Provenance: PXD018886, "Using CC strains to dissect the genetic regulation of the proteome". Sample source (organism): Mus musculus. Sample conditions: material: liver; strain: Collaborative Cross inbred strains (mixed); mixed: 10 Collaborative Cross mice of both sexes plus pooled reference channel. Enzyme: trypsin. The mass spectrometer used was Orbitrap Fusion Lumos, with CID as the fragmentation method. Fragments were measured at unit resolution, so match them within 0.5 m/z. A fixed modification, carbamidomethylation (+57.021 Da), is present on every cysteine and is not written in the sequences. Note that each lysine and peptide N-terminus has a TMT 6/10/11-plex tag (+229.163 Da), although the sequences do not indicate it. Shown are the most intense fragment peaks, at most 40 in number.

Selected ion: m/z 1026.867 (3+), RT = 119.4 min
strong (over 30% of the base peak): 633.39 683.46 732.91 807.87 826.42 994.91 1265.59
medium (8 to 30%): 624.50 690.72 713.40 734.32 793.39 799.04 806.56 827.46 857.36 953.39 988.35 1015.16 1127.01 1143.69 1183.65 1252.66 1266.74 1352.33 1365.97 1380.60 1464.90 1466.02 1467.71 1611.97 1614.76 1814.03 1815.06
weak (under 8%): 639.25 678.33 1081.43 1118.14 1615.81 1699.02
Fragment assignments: y4 (678.33); y5 +D (793.39); y6 +C (953.39); y7 +Q (1081.43); y9 +PS (1265.59); y9++ (633.39); y10 +D (1380.60); y11 +S (1467.71); y11++ (734.32); y12 +F (1614.76); y12++ (807.87); y13++ +V (857.36); y18++ (1127.01); y19++ +L (1183.65); b4 (713.40); b5 +L (826.42); b9 (1252.66); b10++ +L (683.46); b11 +V (1464.90); b11++ (732.91); b12 +F (1611.97); b12++ (806.56); b13 +S (1699.02); b14 +D (1814.03); b18++ (1143.69); b22++ (1352.33); y12-H2O++ (799.04); y18-H2O++ (1118.14); b5 isotope (827.46); y9 isotope (1266.74); b11 isotope (1466.02); y12 isotope (1615.81); b14 isotope (1815.06)
Suggested sequence: LEQILPNSQLVFSDPSQCDSNTK
Match probability: 99%
Bond coverage: 13 of 22 | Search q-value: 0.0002 | Source protein: F-BAR domain only protein 2 (Fcho2, Q3UQN2) | Location: 603-625